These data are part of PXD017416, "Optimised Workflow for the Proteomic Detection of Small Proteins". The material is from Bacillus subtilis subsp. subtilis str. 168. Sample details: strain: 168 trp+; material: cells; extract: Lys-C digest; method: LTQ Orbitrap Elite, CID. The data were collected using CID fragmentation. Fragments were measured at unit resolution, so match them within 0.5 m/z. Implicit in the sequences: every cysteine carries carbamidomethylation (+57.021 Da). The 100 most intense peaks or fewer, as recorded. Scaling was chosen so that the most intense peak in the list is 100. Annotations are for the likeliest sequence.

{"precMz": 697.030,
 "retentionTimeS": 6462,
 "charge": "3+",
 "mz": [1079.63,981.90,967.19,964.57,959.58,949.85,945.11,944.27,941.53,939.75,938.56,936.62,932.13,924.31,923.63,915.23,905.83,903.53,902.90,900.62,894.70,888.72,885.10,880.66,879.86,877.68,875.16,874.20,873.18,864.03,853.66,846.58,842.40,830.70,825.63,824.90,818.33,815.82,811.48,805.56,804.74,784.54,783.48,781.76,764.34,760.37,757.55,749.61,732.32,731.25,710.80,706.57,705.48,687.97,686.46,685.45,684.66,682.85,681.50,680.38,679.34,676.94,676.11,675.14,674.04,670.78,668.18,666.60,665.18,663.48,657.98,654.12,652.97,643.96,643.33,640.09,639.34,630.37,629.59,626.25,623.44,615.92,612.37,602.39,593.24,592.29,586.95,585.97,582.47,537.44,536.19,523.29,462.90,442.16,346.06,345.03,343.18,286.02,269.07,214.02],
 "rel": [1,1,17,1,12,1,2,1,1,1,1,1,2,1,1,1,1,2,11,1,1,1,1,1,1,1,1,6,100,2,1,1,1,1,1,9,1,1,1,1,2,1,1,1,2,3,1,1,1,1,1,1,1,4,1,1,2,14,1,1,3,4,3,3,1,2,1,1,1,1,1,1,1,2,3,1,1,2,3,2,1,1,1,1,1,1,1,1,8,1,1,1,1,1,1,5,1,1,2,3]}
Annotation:
- y14²⁺, 824.90
- y15²⁺ +P, 873.18
- y15³⁺, 582.47
- y17²⁺ +GM, 967.19
- b2 +[Carbamyl]-IG, 214.02
- b3 +M, 345.03
- y15-H2O²⁺, 864.03
Rank 1: [Carbamyl]-IGMPYAQPDRIVIETTNK [85%] / another sequence or form [15%]
Monoisotopic mass: 2088.0674 Da | Matched intensity: 49% | Bonds covered: 4 of 17 | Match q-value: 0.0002 | Residues whose order the peaks leave open: Y5-K18